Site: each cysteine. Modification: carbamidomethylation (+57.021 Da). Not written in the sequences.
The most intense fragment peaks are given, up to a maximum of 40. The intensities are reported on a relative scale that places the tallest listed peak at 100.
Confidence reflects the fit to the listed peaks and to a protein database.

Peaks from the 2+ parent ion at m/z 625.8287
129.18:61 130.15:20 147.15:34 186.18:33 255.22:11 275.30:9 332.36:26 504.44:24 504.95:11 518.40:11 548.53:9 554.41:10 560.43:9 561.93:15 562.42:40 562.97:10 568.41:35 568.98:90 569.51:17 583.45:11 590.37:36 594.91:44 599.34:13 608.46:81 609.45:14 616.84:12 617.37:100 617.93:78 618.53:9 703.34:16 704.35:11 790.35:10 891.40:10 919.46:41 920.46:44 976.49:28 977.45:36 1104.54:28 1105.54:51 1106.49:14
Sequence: DRFVGQSEGKK - 99%
Elemental formula: C53H87N17O18
Monoisotopic mass: 1249.6415 Da
Explained intensity: 29%
Bonds covered: 7 of 10
Protein: SAFB-like transcription modulator (SLTM, Q9NWH9)
Location: 794-804
Precursor neutral mass: 1249.643 Da
Peak labels: 129.18 is y1-H2O, 919.46 is b8, 568.41 is y10++, 147.15 is y1, 1104.54 is b10, 976.49 is b9, 332.36 is y3, 703.34 is b6, 616.84 is prec-H2O++, 255.22 is b2-NH3, 518.40 is b4, 790.35 is b7, 275.30 is y2, 548.53 is y5

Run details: The sample was taken from Homo sapiens. The enzyme used for digestion was trypsin. Tandem mass spectra were obtained on Orbitrap Fusion Lumos by means of HCD fragmentation. Low-resolution MS/MS; allow 0.5 m/z on fragment masses.